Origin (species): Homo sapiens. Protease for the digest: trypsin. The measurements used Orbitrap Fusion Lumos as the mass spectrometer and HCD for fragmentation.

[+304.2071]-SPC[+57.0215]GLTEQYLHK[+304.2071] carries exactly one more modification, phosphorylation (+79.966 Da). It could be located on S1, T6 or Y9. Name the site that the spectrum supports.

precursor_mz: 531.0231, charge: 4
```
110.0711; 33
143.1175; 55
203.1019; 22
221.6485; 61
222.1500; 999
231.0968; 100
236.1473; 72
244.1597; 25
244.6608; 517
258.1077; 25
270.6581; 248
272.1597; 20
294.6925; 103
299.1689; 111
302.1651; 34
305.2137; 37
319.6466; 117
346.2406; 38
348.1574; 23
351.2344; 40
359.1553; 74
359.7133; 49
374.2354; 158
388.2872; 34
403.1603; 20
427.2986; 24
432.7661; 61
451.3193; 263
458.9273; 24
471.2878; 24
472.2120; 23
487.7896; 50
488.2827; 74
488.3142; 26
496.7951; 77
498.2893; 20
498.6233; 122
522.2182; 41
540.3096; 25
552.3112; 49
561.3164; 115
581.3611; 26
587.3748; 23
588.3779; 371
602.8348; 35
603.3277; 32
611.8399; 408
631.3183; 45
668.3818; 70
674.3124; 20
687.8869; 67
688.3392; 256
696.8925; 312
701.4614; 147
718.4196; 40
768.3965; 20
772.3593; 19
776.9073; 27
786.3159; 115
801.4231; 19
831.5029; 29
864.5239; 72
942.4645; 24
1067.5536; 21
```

The modification sits at S1, so the peptide is [+304.2071]-S[+79.9663]PC[+57.0215]GLTEQYLHK[+304.2071]. y7^2 at 611.8399, y9^2 at 696.8925 and b4 at 786.3159: consistent with S1, not with T6. On the basis of y6^2 at 561.3164, y7^2 at 611.8399 and y9^2 at 696.8925, the site that fits is S1, not Y9.

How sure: 99%
Explained peaks:
611.8399 y7^2
588.3779 y2
696.8925 y9^2
451.3193 y1
688.3392 b4-98
701.4614 y3
561.3164 y6^2
786.3159 b4
294.6925 y2^2
231.0968 TE internal
496.7951 y5^2
488.2827 y5-17^2
359.1553 TEQ internal
864.5239 y4
668.3818 y8^2
687.8869 y9-18^2
432.7661 y4^2
552.3112 y6-18^2
631.3183 b3-98
522.2182 TEQY internal
351.2344 y3^2
305.2137 intact tag
602.8348 y7-18^2
110.0711 imm(H)
603.3277 y7-17^2
776.9073 y10^2
258.1077 EQ internal
471.2878 b2-98
472.2120 b1
203.1019 TE-28 internal
272.1597 GLT internal
768.3965 y10-17^2
801.4231 b5-98